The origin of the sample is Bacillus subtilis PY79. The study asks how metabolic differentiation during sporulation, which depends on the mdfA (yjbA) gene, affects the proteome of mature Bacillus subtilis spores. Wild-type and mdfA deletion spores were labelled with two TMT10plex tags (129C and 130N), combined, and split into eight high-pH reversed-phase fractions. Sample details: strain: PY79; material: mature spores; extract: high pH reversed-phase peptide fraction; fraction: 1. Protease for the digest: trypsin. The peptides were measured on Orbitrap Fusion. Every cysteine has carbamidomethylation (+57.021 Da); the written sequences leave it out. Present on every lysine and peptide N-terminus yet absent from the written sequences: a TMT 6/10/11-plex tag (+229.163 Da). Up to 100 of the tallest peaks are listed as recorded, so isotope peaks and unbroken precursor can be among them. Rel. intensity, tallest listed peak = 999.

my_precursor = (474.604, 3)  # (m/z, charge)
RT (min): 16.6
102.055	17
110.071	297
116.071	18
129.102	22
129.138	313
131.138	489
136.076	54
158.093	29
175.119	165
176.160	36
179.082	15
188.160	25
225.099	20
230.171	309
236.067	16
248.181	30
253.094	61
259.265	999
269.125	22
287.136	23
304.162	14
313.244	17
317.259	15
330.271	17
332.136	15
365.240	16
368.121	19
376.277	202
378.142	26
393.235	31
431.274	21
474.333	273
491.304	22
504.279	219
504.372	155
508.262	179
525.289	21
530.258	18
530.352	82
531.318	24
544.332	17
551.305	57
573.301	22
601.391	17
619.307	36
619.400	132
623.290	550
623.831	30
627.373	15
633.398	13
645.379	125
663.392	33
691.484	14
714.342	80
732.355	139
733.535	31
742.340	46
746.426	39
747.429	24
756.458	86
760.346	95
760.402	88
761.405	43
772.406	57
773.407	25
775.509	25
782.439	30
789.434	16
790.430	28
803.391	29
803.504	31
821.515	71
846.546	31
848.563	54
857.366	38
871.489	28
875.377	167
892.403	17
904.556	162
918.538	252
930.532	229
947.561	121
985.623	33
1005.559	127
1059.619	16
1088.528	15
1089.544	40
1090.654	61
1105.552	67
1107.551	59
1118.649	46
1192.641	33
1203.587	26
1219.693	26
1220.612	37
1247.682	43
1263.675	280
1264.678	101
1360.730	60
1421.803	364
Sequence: SKEN[Deamidated]SLER, possible, 45%
Fragment matches: 102.06 = imm E | 129.14 = reporter | 131.14 = reporter | 158.09 = y1-NH3 | 175.12 = y1 | 230.17 = intact tag | 287.14 = y2-NH3 | 304.16 = y2 | 504.28 = y4 | 619.31 = y5 | 775.51 = a3 | 803.50 = b3 | 918.54 = b4 | 1005.56 = b5 | 1090.65 = a6 | 1118.65 = b6 | 1219.69 = a7 | 1247.68 = b7 | 1421.80 = precursor